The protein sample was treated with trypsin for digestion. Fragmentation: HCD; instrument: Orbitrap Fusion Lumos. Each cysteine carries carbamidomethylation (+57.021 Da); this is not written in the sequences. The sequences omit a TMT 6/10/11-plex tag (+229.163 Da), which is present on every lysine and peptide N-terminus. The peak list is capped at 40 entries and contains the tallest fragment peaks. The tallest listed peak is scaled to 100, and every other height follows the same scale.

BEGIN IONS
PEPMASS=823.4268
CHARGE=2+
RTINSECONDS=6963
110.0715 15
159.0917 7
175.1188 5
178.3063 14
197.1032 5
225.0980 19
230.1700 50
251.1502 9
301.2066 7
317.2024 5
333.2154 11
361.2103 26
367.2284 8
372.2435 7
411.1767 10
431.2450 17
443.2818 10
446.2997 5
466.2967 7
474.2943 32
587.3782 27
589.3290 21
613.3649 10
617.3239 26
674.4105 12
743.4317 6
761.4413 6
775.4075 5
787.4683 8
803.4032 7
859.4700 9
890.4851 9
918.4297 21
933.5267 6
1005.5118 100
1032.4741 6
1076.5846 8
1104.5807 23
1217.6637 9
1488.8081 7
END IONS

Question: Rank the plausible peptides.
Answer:
1) MLISSEDVLHSW: 99%

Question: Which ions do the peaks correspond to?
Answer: 361.2103 b1 | 474.2943 b2 | 587.3782 b3 | 674.4105 b4 | 761.4413 b5 | 890.4851 b6 | 1005.5118 b7 | 1104.5807 b8 | 1217.6637 b9 | 411.1767 y3-H2O | 743.4317 b5-H2O | 333.2154 a1 | 446.2997 a2 | 1076.5846 a8 | 197.1032 internal HS-CO | 225.0980 internal HS | 251.1502 internal LH | 110.0715 imm(H) | 159.0917 imm(W) | 230.1700 intact tag

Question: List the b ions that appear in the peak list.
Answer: b1, b2, b3, b4, b5, b6, b7, b8 and b9.

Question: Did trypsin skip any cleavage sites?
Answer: No missed cleavages.